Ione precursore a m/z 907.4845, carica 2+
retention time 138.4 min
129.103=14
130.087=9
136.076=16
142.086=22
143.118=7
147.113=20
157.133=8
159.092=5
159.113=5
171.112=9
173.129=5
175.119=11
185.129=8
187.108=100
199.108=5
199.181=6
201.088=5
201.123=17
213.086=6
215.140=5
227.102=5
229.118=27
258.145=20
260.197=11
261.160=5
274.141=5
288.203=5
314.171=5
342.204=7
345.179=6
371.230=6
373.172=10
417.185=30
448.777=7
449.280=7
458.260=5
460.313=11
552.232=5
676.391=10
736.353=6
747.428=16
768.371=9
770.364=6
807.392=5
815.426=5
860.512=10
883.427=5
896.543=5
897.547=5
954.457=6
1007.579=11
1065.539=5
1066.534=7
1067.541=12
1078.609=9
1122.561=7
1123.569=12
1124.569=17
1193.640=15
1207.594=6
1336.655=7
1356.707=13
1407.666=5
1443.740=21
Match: LAK[+58.0055]SYDAFIASESLIK
Estimated confidence: 75%
Annotated peaks: 129.103 (y1-H2O), 130.087 (y1-NH3), 136.076 (immonium Y), 147.113 (y1), 157.133 (a2), 185.129 (b2), 260.197 (y2), 345.179 (internal AK[+58.0055]S), 371.230 (b3), 458.260 (b4), 460.313 (y4), 552.232 (internal K[+58.0055]SYD), 676.391 (y6), 736.353 (b6), 747.428 (y7), 807.392 (b7), 815.426 (y14 2+), 860.512 (y8), 954.457 (b8), 1007.579 (y9), 1067.541 (b9), 1078.609 (y10), 1193.640 (y11), 1207.594 (b11-H2O), 1336.655 (b12-H2O), 1356.707 (y12), 1443.740 (y13)

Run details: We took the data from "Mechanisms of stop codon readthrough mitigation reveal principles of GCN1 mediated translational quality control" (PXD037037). Organisms in this study: Caenorhabditis elegans and Homo sapiens. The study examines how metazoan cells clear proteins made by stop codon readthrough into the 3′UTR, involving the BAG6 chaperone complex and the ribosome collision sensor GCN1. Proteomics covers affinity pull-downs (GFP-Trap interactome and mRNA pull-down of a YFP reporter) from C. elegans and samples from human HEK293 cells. Protease: trypsin. Precursors were fragmented using HCD; instrument: Q Exactive HF.